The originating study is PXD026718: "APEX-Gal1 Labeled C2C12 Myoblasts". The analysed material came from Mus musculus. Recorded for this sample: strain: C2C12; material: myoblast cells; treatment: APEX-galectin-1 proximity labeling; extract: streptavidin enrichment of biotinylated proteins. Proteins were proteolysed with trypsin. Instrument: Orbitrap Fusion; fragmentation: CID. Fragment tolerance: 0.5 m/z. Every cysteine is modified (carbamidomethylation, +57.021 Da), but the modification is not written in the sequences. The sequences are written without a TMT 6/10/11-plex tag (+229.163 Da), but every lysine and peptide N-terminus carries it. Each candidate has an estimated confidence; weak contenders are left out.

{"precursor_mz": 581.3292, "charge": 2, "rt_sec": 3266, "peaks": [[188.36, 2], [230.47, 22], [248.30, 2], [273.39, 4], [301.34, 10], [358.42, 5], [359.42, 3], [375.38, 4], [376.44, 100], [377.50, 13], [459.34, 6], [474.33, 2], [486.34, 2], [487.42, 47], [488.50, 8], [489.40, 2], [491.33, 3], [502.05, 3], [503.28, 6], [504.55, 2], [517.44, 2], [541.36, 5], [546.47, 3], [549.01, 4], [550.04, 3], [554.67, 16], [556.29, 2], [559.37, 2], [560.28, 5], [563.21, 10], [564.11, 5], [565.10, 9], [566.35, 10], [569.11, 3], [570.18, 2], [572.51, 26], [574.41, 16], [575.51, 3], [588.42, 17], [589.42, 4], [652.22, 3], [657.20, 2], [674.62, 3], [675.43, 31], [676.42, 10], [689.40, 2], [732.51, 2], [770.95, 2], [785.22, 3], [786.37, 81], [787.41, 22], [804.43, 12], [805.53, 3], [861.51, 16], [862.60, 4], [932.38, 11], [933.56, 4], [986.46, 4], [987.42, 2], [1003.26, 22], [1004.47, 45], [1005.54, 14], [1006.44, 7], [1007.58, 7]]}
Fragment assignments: 376.44 is y1 +K | 491.33 is y2 +D | 588.42 is y3 +P | 675.43 is y4 +S | 804.43 is y5 +E | 861.51 is y6 +G | 301.34 is b1 +A | 487.42 is b3 +GE | 574.41 is b4 +S | 786.37 is b6 +PD | 556.29 is b4-H2O | 273.39 is a1 | 459.34 is a3 | 546.47 is a4 | 572.51 is precursor-H2O++ | 377.50 is y1 isotope | 488.50 is b3 isotope | 575.51 is b4 isotope | 589.42 is y3 isotope | 676.42 is y4 isotope | 787.41 is b6 isotope | 805.53 is y5 isotope | 862.60 is y6 isotope
Candidate sequences: {"AGESPDK": "almost certain, 99%"}
Formula: C44[13C]8H86N10[15N]2O17
Calculated monoisotopic mass: 1160.6443 Da
Precursor error: -0.4 ppm
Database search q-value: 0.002
Protein: Angiopoietin-related protein 2 (Angptl2, Q9R045)
Position in protein: 47-53
Species: Mus musculus
Precursor neutral mass: 1160.644 Da